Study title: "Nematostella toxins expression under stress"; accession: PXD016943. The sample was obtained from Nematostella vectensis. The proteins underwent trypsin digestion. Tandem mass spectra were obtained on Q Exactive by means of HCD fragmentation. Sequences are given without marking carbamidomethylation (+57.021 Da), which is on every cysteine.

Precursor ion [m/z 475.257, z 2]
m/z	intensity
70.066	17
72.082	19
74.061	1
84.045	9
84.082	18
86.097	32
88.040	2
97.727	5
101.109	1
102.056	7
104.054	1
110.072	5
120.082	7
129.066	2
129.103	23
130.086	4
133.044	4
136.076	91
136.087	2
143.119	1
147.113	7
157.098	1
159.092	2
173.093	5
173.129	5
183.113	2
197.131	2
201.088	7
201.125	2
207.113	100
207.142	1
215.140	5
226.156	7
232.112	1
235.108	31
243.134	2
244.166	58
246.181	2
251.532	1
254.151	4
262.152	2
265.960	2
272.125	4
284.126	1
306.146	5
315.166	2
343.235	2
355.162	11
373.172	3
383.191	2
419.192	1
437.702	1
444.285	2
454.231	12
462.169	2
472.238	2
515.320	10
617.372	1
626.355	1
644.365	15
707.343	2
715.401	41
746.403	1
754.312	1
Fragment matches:
mz,ion
147.113,y1+ +K
244.166,y2+ +P
343.235,y3+ +V
444.285,y4+ +T
515.320,y5+ +A
644.365,y6+ +E
715.401,y7+ +A
235.108,b2+ +AY
306.146,b3+ +A
129.103,y1-H2O+
130.086,y1-NH3+
226.156,y2-H2O+
626.355,y6-H2O+
207.113,a2+
173.093,internal-AT
173.129,internal-TV-CO
183.113,internal-TV-H2O
197.131,internal-VP
201.088,internal-AE
201.125,internal-TV
272.125,internal-AEA
373.172,internal-AEAT
70.066,Imm-P
72.082,Imm-V
74.061,Imm-T
84.045,Imm-E-H2O
84.082,Imm-K-NH3
101.109,Imm-K
102.056,Imm-E
136.076,Imm-Y
Potential peptides:
- AYAEATVPK (prob. 99%)
Mods: none; Matched intensity: 80%; Cleavages seen: 7 of 8; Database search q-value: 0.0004; Protein match: Propionyl-CoA carboxylase beta chain, mitochondrial (NEMVEDRAFT_v1g188859, A7SED5); Position in protein: 426-434; Observed mass: 948.499 Da; Peptide ends: one end was not made by the enzyme; Residues the ladder does not order: A1-Y2